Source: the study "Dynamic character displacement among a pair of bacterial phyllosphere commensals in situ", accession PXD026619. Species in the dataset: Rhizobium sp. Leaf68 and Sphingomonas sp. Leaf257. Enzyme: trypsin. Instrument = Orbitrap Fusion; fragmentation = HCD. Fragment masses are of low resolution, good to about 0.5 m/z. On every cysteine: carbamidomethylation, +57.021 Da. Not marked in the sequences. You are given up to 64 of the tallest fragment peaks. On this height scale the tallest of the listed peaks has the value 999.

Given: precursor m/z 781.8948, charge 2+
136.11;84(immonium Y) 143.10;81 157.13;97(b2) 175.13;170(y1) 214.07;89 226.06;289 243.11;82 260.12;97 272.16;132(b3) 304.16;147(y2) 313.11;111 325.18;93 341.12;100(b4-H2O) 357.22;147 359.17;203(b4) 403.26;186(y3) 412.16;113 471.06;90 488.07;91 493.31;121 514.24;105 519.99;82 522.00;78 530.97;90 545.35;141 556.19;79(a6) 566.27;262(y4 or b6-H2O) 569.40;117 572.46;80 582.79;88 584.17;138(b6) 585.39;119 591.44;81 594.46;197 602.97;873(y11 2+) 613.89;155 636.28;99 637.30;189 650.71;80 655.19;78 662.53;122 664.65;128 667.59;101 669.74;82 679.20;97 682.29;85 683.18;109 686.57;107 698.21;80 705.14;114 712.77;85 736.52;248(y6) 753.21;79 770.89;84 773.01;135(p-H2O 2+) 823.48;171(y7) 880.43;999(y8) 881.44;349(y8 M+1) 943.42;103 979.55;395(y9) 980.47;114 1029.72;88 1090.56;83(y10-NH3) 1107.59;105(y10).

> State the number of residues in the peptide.
Residue count: 15.

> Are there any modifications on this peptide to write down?
No modifications to list.

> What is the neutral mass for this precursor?
Multiplying (m/z − 1.00728) by 2 gives a neutral mass of 1561.775 Da.

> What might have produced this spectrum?
VGDSPQVGSGLYVER
Probability correct: 0.99

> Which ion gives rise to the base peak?
The peak at m/z 880.43 is y8: the last 8 residues (GSGLYVER), charge 1+.